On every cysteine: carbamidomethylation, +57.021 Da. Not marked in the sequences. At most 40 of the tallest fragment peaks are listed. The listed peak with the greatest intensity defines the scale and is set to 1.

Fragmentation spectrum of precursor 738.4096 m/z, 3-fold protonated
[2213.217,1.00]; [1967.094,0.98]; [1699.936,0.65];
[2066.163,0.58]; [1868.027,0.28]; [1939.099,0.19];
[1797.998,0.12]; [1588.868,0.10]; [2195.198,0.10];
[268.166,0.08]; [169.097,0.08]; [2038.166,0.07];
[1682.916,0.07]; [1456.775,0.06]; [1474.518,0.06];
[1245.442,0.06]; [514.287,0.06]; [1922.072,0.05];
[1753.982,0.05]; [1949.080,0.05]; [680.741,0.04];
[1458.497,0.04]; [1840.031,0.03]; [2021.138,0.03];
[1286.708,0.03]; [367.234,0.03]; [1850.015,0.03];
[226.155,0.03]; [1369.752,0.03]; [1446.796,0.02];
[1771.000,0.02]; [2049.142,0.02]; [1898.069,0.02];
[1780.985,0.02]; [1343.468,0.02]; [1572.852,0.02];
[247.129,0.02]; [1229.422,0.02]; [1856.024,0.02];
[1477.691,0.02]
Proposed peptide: SLRQRFGGGQAKTSPKPAVVE - high, 90%
Elemental formula: C96H161N31O29
Calculated mass: 2212.2076 Da
Precursor mass error: -0.3 ppm
Share of listed intensity explained: 84%
Bonds covered: 6 of 20
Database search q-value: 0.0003
Source protein: Methionine--tRNA ligase, cytoplasmic (MARS1, P56192)
Location: 812-832
Taxon: Homo sapiens
Stretches of unproven order: S1-R5, F6-K12, T13-K16, P17-A18
Marked peaks: int. PA = 169.097, int. PK = 226.155, y2+ = 247.129, int. PAV = 268.166, int. PAVV = 367.234, y5+ = 514.287, b12+ = 1286.708, b13-H2O+ = 1369.752, b14-H2O+ = 1456.775, y16+ = 1572.852, b16-NH3+ = 1682.916, b16+ = 1699.936, a18+ = 1840.031, b18-H2O+ = 1850.015, b18+ = 1868.027, a19+ = 1939.099, b19-H2O+ = 1949.080, b19+ = 1967.094, a20+ = 2038.166, b20-NH3+ = 2049.142, b20+ = 2066.163, precursor+ = 2213.217

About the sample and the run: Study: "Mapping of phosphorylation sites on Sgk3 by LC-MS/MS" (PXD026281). Organism: Homo sapiens. Sample details: strain: HEK 293T cells (expression host); material: purified recombinant Sgk3 protein; extract: GluC digest. Cleaved with Glu-C. The instrument used was Q Exactive. Charge deconvolution was applied to those fragments whose charge was readable.